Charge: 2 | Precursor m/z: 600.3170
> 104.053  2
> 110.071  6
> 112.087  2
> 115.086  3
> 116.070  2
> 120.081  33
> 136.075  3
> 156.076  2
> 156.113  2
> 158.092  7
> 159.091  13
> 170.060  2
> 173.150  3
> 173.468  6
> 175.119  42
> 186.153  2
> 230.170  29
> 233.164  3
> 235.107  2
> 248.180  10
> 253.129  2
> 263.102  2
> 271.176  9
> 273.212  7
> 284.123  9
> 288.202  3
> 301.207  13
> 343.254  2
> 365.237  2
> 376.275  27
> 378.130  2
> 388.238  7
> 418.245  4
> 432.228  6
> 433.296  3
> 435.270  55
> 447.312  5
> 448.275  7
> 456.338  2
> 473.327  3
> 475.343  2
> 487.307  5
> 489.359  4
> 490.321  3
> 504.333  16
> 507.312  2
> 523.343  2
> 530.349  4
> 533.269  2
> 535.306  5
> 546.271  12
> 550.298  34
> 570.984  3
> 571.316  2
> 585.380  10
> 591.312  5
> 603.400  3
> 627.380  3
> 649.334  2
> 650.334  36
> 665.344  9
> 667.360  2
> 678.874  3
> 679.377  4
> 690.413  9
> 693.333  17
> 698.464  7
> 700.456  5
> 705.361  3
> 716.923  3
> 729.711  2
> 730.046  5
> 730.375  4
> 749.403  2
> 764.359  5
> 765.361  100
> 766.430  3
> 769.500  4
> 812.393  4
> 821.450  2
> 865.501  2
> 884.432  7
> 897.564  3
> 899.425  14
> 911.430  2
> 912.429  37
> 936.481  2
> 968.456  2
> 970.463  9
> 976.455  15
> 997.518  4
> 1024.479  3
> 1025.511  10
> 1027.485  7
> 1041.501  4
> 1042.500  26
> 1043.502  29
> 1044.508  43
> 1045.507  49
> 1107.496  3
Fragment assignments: y1 +R = 175.119; y2 +L = 288.202; y3 +F = 435.270; y4 +D = 550.298; y6 +FD = 812.393; y7 +S = 899.425; b1 +[TMT6plex]-A = 301.207; b2 +S = 388.238; b3 +F = 535.306; b4 +D = 650.334; b5 +D = 765.361; b6 +F = 912.429; b7 +L = 1025.511; y1-NH3 = 158.092; y2-NH3 = 271.176; y3-NH3 = 418.245; y4-NH3 = 533.269; a1 = 273.212; a3 = 507.312; a6 = 884.432; a7 = 997.518; precursor-H2O^2 = 591.312; internal SF = 235.107; internal FD = 263.102; internal FDD = 378.130; R-NH3 immonium = 112.087; F immonium = 120.081; whole tag = 230.170
Best match: [TMT6plex]-ASFDDFLR (99%)
Modified residues: a TMT 6/10/11-plex tag on the N-terminus
Error: +0.8 ppm
Bonds covered: 7 of 7
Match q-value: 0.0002
Protein: DNA-directed RNA polymerase subunit beta (CTHT_0002080, G0RZ86)
Organism: Chaetomium thermophilum
Order taken from the database: none

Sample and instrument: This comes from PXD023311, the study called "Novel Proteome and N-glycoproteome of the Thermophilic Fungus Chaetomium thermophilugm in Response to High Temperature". In terms of species, the sample is from Thermochaetoides thermophila. Sample details: strain: CGMCC 3.17990; material: mycelium; medium: CCM medium; time: 3 days growth; temperature: 30, 50 and 55 °C mixed in one TMT set; fraction: 3. Proteolysis was carried out with trypsin. Peptides were fragmented with HCD and the spectra were recorded on Q Exactive Plus.